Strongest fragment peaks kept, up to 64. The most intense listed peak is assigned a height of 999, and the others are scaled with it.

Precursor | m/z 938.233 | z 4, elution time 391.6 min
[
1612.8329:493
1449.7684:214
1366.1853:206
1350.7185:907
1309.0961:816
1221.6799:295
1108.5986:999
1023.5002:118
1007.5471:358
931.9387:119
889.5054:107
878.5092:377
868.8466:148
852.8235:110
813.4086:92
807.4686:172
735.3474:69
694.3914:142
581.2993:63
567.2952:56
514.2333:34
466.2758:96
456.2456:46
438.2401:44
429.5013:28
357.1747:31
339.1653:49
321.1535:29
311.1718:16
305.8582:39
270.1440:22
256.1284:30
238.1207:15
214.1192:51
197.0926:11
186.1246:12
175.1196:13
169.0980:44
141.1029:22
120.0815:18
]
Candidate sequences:
1. VNPASTVFGFLGGPHGVFSHEYVELTEAIIDKYR (confidence 0.90)
Mods: none | Formula: C174H257N43O50 | Share of listed intensity explained: 68% | Protein match: Pyrophosphate--fructose 6-phosphate 1-phosphotransferase (BN1205_067980, B9Q857) | Protein positions: 159-192 | Measured neutral mass: 3748.903 Da
Marked peaks: 120.0815 [F immonium] | 141.1029 [internal PA-CO] | 169.0980 [internal PA] | 175.1196 [y1] | 186.1246 [a2] | 197.0926 [b2-NH3] | 214.1192 [b2] | 256.1284 [internal PAS] | 311.1718 [b3] | 321.1535 [y2-NH3] | 357.1747 [internal PAST] | 456.2456 [internal PASTV] | 466.2758 [y3] | 581.2993 [y4] | 694.3914 [y5] | 807.4686 [y6] | 878.5092 [y7] | 1007.5471 [y8] | 1108.5986 [y9] | 1221.6799 [y10] | 1350.7185 [y11] | 1449.7684 [y12] | 1612.8329 [y13]

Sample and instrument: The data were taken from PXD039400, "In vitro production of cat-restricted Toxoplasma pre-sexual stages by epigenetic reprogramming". Organisms in this study: Homo sapiens and Toxoplasma gondii RH. Infected human fibroblasts were lysed in cell lysis buffer. Proteins were stacked on a NuPAGE gel and digested in-gel with trypsin. NanoLC-MS/MS used a 200 cm µPAC column, a 360-min gradient and a Q Exactive HF. Experimental condition: strain: RH AP2XII-1 mAID / AP2XI-2 mAID; material: infected human foreskin fibroblast cells; genotype: AP2XII-1 and AP2XI-2 conditional double knockdown (auxin-inducible degron); treatment: indole-3-acetic acid (AP2 depletion); time: 48 h; medium: DMEM with 10% fetal bovine serum. Digestion enzyme: trypsin. Acquired on Q Exactive HF.